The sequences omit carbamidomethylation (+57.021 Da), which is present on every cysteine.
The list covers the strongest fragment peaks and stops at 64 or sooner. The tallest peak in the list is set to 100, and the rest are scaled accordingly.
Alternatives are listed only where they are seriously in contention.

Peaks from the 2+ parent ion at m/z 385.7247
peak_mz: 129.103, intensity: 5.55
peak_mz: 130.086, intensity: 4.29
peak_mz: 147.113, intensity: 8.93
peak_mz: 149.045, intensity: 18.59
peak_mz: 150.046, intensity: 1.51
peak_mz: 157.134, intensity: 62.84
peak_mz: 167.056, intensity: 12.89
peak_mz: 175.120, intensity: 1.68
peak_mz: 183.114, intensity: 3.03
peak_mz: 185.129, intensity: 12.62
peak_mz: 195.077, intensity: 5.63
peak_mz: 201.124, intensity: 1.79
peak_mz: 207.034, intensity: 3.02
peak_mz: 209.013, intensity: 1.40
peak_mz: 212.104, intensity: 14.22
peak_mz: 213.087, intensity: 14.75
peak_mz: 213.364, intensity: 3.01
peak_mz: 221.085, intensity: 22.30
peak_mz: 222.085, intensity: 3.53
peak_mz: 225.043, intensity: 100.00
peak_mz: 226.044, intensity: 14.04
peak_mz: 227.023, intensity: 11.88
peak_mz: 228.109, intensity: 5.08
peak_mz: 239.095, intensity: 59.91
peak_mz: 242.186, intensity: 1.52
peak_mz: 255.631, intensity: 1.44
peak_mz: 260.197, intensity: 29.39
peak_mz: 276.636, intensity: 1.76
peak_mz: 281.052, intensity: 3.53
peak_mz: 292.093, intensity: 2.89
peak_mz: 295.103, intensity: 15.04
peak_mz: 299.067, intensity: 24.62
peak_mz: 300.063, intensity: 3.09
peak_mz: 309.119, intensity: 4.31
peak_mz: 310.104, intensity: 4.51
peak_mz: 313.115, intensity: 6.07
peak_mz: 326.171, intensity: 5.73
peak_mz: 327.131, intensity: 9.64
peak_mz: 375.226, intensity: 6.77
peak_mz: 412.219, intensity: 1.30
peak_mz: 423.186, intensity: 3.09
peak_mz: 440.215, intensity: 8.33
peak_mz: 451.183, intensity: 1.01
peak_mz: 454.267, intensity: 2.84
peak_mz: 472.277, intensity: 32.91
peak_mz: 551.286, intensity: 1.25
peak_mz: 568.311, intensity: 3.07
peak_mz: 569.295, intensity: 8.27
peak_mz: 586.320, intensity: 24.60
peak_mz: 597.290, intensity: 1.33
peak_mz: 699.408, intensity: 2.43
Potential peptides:
1) ALNPDIK 0.99
Modifications: none; Theoretical neutral mass: 769.4334 Da; Error: +1.9 ppm; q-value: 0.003; Source protein: Argininosuccinate synthase (argG, Q57FU2); Species: Brucella abortus; Order taken from the database: none
Matched peaks: y1 = 147.113 | y2 = 260.197 | y3 = 375.226 | y4 = 472.277 | y5 = 586.320 | y6 = 699.408 | b2 = 185.129 | y1-18 = 129.103 | y1-17 = 130.086 | y2-18 = 242.186 | y4-18 = 454.267 | y5-18 = 568.311 | y5-17 = 569.295 | a2 = 157.134 | internal PDI = 326.171 | internal NPD = 327.131 | internal LNPD = 440.215

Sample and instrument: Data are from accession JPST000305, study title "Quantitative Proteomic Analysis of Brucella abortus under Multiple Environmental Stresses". Species of origin: Brucella abortus. Sample conditions: strain: 104-M; material: cells. The protein sample was treated with trypsin for digestion. Tandem mass spectra were obtained on Q Exactive.